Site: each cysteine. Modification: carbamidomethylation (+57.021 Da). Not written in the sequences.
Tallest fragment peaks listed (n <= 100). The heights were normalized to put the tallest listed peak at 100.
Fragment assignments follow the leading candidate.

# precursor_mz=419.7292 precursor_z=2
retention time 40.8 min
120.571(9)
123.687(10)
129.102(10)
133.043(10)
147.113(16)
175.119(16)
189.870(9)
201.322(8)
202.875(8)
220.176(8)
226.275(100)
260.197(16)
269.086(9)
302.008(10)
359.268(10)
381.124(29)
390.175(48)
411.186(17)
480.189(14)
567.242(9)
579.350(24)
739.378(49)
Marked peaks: 147.113 = y1 +K | 260.197 = y2 +L | 359.268 = y3 +V | 579.350 = y5 +GY | 739.378 = y6 +C | 480.189 = b4 | 129.102 = y1-H2O | 381.124 = int(CGY) | 133.043 = immonium C(cam)
Putative IDs:
  VCGYVLK 99%
Modified residues: only the fixed ones | Formula: C38H63N9O10S | Explained intensity: 41% | Backbone bonds with an ion: 5 of 6 | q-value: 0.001 | Protein match: Pherophorin domain-containing protein (CHLRE_07g330750v5, A0A2K3DJV6) | Protein positions: 752-758 | Taxon: Chlamydomonas reinhardtii | Precursor neutral mass: 837.444 Da

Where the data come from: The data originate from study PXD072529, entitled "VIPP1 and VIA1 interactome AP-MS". The study covers Synechocystis sp. PCC 6803 and Chlamydomonas reinhardtii. Sample details: extract: co-immunoprecipitation eluate, in-gel trypsin digest. Digestion of the proteins employed trypsin. Peptide fragmentation: HCD.